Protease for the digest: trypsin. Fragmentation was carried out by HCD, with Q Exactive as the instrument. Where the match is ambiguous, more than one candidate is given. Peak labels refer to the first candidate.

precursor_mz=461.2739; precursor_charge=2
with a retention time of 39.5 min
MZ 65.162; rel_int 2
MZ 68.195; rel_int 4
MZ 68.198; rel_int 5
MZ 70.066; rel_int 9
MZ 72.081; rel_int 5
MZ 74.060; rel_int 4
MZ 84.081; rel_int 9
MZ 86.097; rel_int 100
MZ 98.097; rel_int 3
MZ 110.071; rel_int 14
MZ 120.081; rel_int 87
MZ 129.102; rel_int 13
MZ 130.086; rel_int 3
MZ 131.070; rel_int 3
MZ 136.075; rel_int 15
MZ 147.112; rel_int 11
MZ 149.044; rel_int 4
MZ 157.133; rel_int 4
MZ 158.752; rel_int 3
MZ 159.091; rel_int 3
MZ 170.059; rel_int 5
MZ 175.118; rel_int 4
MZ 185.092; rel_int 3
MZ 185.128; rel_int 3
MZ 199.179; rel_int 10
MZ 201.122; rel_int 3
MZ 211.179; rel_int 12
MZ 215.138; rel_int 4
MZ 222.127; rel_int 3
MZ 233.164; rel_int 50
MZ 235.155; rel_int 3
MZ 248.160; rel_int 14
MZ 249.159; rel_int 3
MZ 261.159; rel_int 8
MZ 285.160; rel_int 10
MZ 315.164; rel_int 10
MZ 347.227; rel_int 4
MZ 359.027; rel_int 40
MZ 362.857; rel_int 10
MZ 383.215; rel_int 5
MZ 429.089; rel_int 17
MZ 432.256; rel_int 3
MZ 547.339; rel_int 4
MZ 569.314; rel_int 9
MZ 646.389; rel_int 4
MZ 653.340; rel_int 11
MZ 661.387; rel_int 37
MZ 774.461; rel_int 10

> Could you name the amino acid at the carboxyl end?
It is lysine (K).

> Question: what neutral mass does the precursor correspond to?
920.533 Da, where the mass equals 2 times (m/z − 1.00728).

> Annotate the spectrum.
72.081 = imm. V, 74.060 = imm. T, 84.081 = imm. K-NH3, 86.097 = imm. L/I, 120.081 = imm. F, 129.102 = y1-H2O, 130.086 = y1-NH3, 147.112 = y1, 201.122 = internal-SL, 233.164 = a2, 248.160 = y2, 261.159 = b2, 315.164 = internal-LNS, 347.227 = y3, 547.339 = y5, 661.387 = y6, 774.461 = y7

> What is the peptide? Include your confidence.
#1 FLNSLVTK: very strong

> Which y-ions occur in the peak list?
y1, y2, y3, y5, y6 and y7.

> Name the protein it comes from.
Vacuolar protein sorting-associated protein 41 (VPS41, P38959), residues 539 to 546.

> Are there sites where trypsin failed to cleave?
Missed cleavages: none.